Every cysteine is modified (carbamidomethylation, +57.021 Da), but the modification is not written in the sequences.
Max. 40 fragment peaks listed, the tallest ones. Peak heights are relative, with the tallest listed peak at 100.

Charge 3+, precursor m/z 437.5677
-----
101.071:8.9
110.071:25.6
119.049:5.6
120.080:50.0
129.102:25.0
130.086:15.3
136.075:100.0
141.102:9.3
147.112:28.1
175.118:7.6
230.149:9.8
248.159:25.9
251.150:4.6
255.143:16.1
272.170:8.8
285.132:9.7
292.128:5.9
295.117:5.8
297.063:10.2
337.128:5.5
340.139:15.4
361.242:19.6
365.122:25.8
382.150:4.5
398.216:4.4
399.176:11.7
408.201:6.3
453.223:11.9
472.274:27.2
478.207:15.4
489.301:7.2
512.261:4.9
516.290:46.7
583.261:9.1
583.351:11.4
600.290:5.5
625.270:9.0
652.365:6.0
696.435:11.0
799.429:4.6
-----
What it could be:
* NFHIFYQLTK - 0.99
Modifications: none | Theoretical neutral mass: 1309.6819 Da | Matched intensity: 70% | Cleavages seen: 7 of 9 | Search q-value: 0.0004 | Order not shown by the fragments: N1-H3
Assignments:
imm. Q	101.071
imm. H	110.071
imm. F	120.080
y1-H2O	129.102
y1-NH3	130.086
imm. Y	136.075
y1	147.112
y2-H2O	230.149
y2	248.159
int. HI	251.150
int. FH	285.132
int. YQ	292.128
y3	361.242
b3-NH3	382.150
int. FHI	398.216
b3	399.176
y4-NH3	472.274
y4	489.301
b4	512.261
y8-H2O 2+	516.290
y5	652.365
y6	799.429

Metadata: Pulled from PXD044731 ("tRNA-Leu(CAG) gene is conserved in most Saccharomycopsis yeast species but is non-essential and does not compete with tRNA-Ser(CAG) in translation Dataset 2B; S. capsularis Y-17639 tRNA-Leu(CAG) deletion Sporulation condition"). In terms of species, the sample is from Saccharomycopsis capsularis. Sample conditions: strain: NRRL Y-17639; genotype: tRNA-Leu(CAG) deletion; material: cells; treatment: sporulation condition; medium: YM agar; time: 24 days at 25 °C. The peptides come from proteins digested with trypsin. What were the spectra measured on? Q Exactive. Note that fragments of known charge are reported as if singly charged.